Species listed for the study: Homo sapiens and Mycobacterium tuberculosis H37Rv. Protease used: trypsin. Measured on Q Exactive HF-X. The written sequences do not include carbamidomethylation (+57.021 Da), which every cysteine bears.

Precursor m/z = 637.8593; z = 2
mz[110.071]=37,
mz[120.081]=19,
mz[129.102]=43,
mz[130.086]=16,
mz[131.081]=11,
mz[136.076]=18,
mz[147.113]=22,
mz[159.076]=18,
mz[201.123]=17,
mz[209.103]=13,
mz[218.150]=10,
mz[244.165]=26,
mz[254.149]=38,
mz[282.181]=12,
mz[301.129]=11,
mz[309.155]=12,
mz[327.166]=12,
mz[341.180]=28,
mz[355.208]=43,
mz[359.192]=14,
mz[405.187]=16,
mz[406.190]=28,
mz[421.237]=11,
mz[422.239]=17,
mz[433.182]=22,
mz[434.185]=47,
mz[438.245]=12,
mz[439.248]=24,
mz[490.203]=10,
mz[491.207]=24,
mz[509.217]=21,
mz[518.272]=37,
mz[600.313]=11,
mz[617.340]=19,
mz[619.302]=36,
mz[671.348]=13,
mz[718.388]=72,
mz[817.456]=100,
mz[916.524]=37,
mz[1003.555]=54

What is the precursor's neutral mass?
With 1.00728 as the proton mass, (m/z − 1.00728) × 2 = 1273.704 Da.

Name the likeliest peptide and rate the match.
GTLSVVTVYHAK (prob. 99%)

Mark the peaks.
110.071 is Imm-H; 129.102 is y1-H2O+; 130.086 is y1-NH3+; 131.081 is a2+; 136.076 is Imm-Y; 147.113 is y1+; 159.076 is b2+; 201.123 is y2-NH3+; 209.103 is internal-HA; 218.150 is y2+; 244.165 is a3+; 254.149 is b3-H2O+; 301.129 is internal-YH; 341.180 is b4-H2O+; 355.208 is y3+; 359.192 is b4+; 518.272 is y4+; 600.313 is y5-NH3+; 617.340 is y5+; 718.388 is y6+; 817.456 is y7+; 916.524 is y8+; 1003.555 is y9+